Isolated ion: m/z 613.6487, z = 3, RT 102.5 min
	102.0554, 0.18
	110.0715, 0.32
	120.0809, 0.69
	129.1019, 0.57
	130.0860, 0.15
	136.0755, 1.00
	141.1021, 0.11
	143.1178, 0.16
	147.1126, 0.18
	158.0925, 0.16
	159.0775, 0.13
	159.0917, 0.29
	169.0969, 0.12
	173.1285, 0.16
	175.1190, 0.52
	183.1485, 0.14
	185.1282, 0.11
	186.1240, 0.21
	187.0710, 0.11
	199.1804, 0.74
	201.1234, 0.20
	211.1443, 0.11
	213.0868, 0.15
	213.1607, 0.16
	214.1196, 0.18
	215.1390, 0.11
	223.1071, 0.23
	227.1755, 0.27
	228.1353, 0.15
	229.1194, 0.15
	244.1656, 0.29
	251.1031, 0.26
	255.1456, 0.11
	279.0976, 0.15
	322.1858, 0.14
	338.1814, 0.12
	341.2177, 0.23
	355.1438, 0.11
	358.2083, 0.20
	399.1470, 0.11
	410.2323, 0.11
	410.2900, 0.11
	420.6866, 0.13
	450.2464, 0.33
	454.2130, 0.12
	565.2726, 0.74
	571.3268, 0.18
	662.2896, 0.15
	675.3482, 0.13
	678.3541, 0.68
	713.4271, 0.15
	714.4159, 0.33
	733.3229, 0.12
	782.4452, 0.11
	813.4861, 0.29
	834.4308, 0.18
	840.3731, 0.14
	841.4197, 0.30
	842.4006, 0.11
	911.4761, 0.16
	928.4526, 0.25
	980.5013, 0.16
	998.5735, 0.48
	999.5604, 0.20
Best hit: KLGLTPDGESYLDQFR 0.99
Modified residues: none | Chemical formula: C82H127N21O27 | Theoretical neutral mass: 1837.9210 Da | Error: +1.8 ppm | Backbone bonds with an ion: 8 of 15 | Protein: WASH complex subunit 7 (DPMN_023280, A0A9D4LMP0) | Position in protein: 315-330 | Precursor neutral mass: 1837.924 Da
Marked peaks:
* 102.06 = immonium E
* 120.08 = immonium F
* 136.08 = immonium Y
* 141.10 = b3-H2O²⁺
* 158.09 = y1-NH3
* 175.12 = y1
* 322.19 = y2
* 450.25 = y3
* 565.27 = y4
* 678.35 = y5
* 782.45 = b8
* 841.42 = y6
* 911.48 = b9
* 928.45 = y7
* 980.50 = b10-H2O

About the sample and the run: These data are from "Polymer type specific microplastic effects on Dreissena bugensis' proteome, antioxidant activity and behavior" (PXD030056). The sample material stems from Dreissena rostriformis bugensis. Conditions of this sample: material: digestive gland. Digested with trypsin. Instrument: Q Exactive HF-X.